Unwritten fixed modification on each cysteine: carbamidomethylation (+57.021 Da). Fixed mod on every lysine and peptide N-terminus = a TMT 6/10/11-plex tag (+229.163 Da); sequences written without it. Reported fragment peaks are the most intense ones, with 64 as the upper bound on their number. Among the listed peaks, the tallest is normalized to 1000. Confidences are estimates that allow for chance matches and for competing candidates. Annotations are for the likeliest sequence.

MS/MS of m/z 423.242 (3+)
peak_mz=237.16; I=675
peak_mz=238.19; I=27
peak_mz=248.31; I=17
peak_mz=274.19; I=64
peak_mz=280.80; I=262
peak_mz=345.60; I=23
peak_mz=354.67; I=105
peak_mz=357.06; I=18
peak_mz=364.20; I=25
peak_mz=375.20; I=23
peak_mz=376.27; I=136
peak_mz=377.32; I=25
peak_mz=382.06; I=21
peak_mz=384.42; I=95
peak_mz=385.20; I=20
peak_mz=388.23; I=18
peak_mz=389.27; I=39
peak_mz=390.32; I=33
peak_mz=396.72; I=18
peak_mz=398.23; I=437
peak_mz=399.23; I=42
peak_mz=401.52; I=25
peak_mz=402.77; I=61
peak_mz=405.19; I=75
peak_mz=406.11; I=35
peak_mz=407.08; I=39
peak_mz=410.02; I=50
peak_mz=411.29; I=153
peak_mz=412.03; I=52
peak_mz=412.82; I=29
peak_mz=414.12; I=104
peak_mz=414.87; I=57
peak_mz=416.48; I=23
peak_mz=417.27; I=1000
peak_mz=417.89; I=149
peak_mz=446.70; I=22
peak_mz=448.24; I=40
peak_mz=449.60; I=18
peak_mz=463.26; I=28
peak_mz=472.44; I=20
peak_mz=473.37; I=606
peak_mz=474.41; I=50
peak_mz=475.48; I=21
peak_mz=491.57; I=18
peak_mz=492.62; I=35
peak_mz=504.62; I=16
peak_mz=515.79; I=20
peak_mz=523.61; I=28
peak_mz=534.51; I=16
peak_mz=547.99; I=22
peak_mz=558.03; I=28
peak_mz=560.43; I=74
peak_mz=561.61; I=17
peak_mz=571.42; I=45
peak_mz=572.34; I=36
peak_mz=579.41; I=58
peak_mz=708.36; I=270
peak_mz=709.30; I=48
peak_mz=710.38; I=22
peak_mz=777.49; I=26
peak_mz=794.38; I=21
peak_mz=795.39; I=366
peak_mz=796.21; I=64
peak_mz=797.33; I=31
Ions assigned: y2^2+ at 237.16, y3^2+ at 280.80, b4^2+ at 354.67, y1 at 376.27, y1 isotope at 377.32, b5^2+ at 398.23, p-H2O^3+ at 417.27, b2 at 448.24, y2 at 473.37, y2 isotope at 474.41, y3 at 560.43, y3 isotope at 561.61, b3 at 579.41, b4 at 708.36, b4 isotope at 709.30, b5 at 795.39, b5 isotope at 796.21
Shortlist:
1) AFMESPK - 0.75
Observed mass: 1266.704 Da

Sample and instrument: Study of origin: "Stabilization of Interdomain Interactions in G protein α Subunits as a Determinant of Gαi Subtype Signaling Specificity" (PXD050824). Organism(s): Homo sapiens. Digestion was done with trypsin. Instrument and fragmentation method: Orbitrap Fusion, CID. The fragment scans are low resolution (about ±0.5 m/z).